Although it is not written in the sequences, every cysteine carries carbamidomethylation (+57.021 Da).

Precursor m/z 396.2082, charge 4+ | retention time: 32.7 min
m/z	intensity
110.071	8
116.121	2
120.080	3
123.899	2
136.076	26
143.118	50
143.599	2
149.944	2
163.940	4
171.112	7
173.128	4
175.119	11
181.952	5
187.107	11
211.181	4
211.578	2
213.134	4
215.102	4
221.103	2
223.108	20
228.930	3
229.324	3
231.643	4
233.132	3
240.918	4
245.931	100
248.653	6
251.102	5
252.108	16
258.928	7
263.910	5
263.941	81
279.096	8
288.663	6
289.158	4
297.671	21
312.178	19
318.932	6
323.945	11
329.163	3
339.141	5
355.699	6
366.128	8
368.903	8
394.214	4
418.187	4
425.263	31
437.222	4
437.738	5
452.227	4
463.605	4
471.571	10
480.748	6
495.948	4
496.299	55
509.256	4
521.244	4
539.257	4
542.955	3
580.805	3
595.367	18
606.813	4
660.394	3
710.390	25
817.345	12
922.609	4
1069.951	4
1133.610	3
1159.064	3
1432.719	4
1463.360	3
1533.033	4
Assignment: GLNHSLSYDVALHR - 99%
Modified residues: none
Elemental formula: C69H108N22O21
Precursor error: -1.4 ppm
Matched intensity: 39%
Cleavages seen: 9 of 13
Observed mass: 1580.804 Da
Residues the ladder does not order: G1-L2, N3-H4, S5-L6, S7-Y8
Fragment assignments: imm H = 110.071; imm Y = 136.076; a2 = 143.118; b2 = 171.112; y1 = 175.119; y3²⁺ = 213.134; y4²⁺ = 248.653; y2 = 312.178; internal-NHS = 339.141; y6²⁺ = 355.699; internal-SYD = 366.128; y3 = 425.263; internal-LNHS = 452.227; y8²⁺ = 480.748; y4 = 496.299; y10²⁺ = 580.805; y5 = 595.367; y6 = 710.390

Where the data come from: Sample conditions: run type: standard. Acquired with HCD fragmentation. Sample: chemically synthesised peptides.